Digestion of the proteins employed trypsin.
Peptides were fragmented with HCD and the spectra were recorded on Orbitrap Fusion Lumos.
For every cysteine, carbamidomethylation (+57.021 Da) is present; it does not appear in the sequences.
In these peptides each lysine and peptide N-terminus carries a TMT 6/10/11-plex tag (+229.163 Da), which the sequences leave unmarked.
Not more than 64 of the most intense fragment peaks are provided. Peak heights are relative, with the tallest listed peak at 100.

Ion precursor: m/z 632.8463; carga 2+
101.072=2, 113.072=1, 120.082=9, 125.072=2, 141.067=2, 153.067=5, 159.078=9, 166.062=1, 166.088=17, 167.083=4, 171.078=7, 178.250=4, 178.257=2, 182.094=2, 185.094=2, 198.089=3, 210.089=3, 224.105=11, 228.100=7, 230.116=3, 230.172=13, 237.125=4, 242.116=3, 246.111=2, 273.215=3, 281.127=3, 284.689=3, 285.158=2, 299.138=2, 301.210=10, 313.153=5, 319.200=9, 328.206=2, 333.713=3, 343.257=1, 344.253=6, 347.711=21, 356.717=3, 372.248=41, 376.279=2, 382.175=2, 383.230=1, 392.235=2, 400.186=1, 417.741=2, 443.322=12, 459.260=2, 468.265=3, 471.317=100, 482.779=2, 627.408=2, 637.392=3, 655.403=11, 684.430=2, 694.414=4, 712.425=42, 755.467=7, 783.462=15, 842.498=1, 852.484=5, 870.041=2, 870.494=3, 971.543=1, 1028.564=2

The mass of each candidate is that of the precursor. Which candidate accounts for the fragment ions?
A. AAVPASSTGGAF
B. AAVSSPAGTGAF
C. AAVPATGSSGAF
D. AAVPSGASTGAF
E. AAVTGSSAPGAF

Chosen: D (AAVPSGASTGAF).

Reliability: secure
Identified fragments:
120.082 immonium F
141.067 int(AS-H2O)
159.078 int(AS)
166.088 y1
167.083 int(PS-H2O)
185.094 int(PS)
224.105 int(PSG-H2O)
228.100 int(STG-H2O)
230.116 int(TGA)
230.172 tag ion
237.125 y2
242.116 int(PSG)
246.111 int(STG)
273.215 a1
301.210 b1
313.153 int(PSGA)
344.253 a2
372.248 b2
400.186 int(PSGAS)
443.322 a3
471.317 b3
627.408 a5
637.392 b5-H2O
655.403 b5
684.430 a6
694.414 b6-H2O
712.425 b6
755.467 a7
783.462 b7
842.498 a8
852.484 b8-H2O
870.494 b8
971.543 b9
1028.564 b10